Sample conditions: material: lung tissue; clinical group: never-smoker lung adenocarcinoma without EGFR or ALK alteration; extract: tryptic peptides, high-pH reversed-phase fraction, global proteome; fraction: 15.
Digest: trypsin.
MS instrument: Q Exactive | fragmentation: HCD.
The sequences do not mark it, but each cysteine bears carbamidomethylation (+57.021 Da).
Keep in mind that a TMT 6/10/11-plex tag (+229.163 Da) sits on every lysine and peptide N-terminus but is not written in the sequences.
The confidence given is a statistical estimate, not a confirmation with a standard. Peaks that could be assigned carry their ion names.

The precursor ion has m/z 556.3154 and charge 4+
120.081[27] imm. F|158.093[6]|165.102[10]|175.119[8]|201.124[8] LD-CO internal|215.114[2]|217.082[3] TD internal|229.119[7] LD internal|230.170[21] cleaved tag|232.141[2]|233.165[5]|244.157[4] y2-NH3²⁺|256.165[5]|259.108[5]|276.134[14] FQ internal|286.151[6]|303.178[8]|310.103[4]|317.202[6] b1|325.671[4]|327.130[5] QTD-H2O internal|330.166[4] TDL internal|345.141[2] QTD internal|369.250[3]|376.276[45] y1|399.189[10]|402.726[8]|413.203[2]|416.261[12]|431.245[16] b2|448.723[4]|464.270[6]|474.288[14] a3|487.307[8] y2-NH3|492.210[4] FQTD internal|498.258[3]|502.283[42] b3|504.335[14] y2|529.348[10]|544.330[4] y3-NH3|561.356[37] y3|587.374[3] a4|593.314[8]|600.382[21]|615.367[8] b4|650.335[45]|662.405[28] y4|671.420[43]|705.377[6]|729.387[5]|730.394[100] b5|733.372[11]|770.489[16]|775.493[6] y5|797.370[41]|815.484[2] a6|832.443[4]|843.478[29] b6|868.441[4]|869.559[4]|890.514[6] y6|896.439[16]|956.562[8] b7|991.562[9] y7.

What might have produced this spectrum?
- SNALDIIFQTDLTGQK: high

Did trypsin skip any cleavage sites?
No site was missed.

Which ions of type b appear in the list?
b1, b2, b3, b4, b5, b6 and b7.